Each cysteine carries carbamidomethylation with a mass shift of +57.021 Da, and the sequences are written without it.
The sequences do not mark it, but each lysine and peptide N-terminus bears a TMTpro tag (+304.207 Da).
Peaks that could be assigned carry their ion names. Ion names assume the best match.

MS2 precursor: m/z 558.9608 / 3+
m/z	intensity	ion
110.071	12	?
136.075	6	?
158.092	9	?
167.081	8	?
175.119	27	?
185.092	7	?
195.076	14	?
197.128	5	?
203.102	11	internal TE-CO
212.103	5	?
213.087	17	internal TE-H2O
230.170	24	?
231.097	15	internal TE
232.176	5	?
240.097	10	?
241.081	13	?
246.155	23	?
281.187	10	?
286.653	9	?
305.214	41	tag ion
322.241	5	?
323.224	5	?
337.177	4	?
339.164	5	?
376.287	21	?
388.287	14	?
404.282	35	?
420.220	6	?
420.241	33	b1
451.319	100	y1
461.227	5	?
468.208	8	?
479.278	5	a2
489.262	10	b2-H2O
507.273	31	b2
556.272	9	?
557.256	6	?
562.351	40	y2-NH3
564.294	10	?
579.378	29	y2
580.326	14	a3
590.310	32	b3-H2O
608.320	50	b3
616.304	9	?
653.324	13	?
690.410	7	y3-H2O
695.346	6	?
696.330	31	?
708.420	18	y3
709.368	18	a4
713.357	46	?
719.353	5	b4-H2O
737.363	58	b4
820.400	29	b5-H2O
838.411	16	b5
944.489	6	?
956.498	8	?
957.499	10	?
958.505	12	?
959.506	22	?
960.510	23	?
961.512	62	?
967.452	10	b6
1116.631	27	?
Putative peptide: DSTETEEQK
Reliability: firm, 99%
Modifications: only the fixed ones
Error: +0.0 ppm
Matched intensity: 50%
Backbone bonds with an ion: 8 of 8
From protein: Protein PRRC2C (Prrc2c, Q3TLH4)
Position in protein: 840-848
Measured neutral mass: 1673.861 Da
Residues whose order the peaks leave open: none

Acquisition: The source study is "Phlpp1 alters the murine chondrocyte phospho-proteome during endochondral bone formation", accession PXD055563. Species sampled: Mus musculus. The sample: material: chondrocytes; extract: total protein (unenriched); fraction: 09. For digestion, trypsin was used. Instrument for these spectra: Orbitrap Fusion Lumos.